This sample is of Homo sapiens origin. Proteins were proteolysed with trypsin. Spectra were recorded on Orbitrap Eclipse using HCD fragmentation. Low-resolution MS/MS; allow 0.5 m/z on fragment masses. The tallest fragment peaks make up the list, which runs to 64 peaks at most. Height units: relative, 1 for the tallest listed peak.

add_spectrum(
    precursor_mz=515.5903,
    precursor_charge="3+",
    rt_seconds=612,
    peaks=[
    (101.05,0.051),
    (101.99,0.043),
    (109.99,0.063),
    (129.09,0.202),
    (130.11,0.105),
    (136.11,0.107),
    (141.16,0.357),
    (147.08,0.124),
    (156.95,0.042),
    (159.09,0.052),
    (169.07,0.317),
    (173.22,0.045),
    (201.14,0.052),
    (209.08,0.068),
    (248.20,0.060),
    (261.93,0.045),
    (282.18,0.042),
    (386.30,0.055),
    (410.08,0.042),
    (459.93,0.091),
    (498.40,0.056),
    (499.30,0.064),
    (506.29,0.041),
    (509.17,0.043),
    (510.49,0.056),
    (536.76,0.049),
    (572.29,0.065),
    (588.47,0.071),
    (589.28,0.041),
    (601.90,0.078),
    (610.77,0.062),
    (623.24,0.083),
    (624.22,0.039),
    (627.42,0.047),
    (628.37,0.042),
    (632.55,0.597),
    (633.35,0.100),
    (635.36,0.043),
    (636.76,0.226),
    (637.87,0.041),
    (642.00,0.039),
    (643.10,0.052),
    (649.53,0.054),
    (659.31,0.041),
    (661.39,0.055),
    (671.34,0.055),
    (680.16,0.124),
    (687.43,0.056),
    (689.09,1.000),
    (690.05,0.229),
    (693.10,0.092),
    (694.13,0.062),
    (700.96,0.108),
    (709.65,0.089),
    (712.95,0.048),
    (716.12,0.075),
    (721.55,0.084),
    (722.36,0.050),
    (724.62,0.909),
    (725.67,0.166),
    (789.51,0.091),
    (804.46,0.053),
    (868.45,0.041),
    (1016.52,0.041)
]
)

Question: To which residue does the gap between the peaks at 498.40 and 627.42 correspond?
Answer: The gap amounts to 129.02; the matching residue is glutamate (E) at residue mass 129.04.

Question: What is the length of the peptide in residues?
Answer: Length: 13 residues.

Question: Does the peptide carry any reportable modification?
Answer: The answer is no.

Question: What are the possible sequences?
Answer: PALSEEERQEQTK, probability 99%

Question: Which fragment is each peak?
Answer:
mz,ion
689.09,y11++
724.62,y12++
632.55,y10++
141.16,a2
169.07,b2
129.09,y1-H2O
680.16,y11-H2O++ or y11-NH3++
147.08,y1
459.93,y7++
789.51,y6
623.24,y10-H2O++
248.20,y2
498.40,b5
649.53,b11++
627.42,b6
282.18,b3

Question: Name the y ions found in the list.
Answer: y1, y2, y6, y7, y10, y11 and y12.

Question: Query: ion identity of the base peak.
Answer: Peak at m/z 689.09, assigned y11++: the last 11 residues (LSEEERQEQTK), charge 2+.